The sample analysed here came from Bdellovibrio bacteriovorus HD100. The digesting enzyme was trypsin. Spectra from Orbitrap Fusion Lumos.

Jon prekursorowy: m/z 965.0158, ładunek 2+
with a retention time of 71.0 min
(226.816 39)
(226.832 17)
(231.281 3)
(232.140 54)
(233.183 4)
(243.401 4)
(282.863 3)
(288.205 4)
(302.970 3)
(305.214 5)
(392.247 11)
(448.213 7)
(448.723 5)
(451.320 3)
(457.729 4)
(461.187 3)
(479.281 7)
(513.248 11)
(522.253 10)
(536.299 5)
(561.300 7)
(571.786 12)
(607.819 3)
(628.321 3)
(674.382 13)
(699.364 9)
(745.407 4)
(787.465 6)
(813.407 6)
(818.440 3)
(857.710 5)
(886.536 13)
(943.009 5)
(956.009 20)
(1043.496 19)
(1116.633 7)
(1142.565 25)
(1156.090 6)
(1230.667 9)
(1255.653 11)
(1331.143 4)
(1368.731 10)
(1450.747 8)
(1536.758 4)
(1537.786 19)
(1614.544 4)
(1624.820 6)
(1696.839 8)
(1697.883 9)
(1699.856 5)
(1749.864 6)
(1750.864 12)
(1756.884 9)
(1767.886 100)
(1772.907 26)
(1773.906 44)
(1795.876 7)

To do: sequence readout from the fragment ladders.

The 2+ precursor ion, m/z 965.0158, has neutral mass 1928.017 Da.

y fragments, read from the C-terminus, starting with one water and one proton (19.018):
y2 232.140: +213.122 = maybe G + R, or N + V; order not shown
y4 448.213: +216.073 = maybe D + T, or E + S; order not shown
y5 561.300: +113.087 = L/I
y6 674.382: +113.082 = L/I
y7 787.465: +113.083 = L/I
y8 886.536: +99.071 = V
y10 1116.633: +230.097 = maybe E + T, or M + V; order not shown
y11 1230.667: +114.034 = N
y13 1450.747: +220.080 = maybe G + Y; order not shown
y14 1537.786: +87.039 = S
From the last y ion to the whole peptide (MH+): 391.24 = S with the terminal +304.21

b series | from N-terminus | start H+ (1.007):
b1 392.247: +391.240 = S with the terminal +304.21
b2 479.281: +87.034 = S
b3 536.299: +57.018 = G
b4 699.364: +163.065 = Y
b5 813.407: +114.043 = N
b7 1043.496: +230.089 = maybe E + T, or M + V; order not shown
b8 1142.565: +99.069 = V
b9 1255.653: +113.088 = L/I
b10 1368.731: +113.078 = L/I
b? 1697.883: +329.152 = residues left unassigned
From the end of the b ladder to the whole peptide (MH+, less water): 213.13 = maybe G + R, or N + V; order not shown

Together the steps give [TMTpro]-SSGYN[gap 230.089]VLLL[gap 216.073][gap 213.122], with each open stretch written as its mass. L stands for leucine or isoleucine, which have the same mass.

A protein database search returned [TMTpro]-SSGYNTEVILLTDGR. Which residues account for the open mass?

230.089: TE, 230.090 by calculation
216.073: TD, 216.075 by calculation
213.122: GR, 213.123 by calculation
The peptide's calculated mass is 1928.018 Da.

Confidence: confident, 99%
Annotated peaks: 232.140 y2; 305.214 intact tag; 392.247 b1; 448.213 y4; 479.281 b2; 536.299 b3; 561.300 y5; 674.382 y6; 699.364 b4; 787.465 y7; 813.407 b5; 886.536 y8; 956.009 prec-H2O²⁺; 1043.496 b7; 1116.633 y10; 1142.565 b8; 1230.667 y11; 1255.653 b9; 1368.731 b10; 1450.747 y13; 1537.786 y14; 1697.883 b13